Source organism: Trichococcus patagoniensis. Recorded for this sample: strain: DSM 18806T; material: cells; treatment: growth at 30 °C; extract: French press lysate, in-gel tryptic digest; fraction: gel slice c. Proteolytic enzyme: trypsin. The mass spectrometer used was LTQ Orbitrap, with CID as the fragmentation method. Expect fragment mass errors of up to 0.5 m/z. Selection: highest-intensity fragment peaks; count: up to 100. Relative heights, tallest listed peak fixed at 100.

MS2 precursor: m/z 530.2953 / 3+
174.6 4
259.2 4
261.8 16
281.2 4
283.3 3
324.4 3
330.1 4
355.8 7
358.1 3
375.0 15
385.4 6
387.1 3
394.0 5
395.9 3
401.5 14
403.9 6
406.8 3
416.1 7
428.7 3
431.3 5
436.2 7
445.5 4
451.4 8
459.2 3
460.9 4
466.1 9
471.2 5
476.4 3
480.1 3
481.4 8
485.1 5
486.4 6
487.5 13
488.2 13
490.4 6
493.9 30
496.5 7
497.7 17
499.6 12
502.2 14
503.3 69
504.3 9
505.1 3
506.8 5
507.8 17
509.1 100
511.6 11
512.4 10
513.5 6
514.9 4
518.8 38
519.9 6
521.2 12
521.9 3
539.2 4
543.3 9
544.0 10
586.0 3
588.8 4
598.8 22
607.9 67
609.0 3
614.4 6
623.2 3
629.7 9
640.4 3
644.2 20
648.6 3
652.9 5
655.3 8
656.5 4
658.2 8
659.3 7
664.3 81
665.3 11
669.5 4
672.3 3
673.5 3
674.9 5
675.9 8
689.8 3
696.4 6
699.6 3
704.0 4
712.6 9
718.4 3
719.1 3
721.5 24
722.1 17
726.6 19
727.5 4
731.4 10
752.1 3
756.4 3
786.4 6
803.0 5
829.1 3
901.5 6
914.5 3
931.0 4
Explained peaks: 375.0 (b3); 466.1 (b8(2+)); 507.8 (y8(2+)); 512.4 (y4-17); 543.3 (y9(2+)); 607.9 (y10(2+)); 644.2 (b11(2+)); 658.2 (y5); 664.3 (y11(2+)); 721.5 (y12(2+)); 722.1 (b12(2+)); 901.5 (y7)
Best match: M[+15.9949]NLEALDKEIIRK, 99%
Molecular formula: C68H121N19O22S | Precursor mass error: -0.9 ppm | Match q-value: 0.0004 | From protein: Site-specific DNA-methyltransferase (Adenine-specific) (C8U37_101164, A0A2T5IR87) | Location: 67-79 | Protein's organism: Trichococcus patagoniensis | Measured neutral mass: 1587.864 Da | Residues whose order the peaks leave open: D7-K8, E9-I11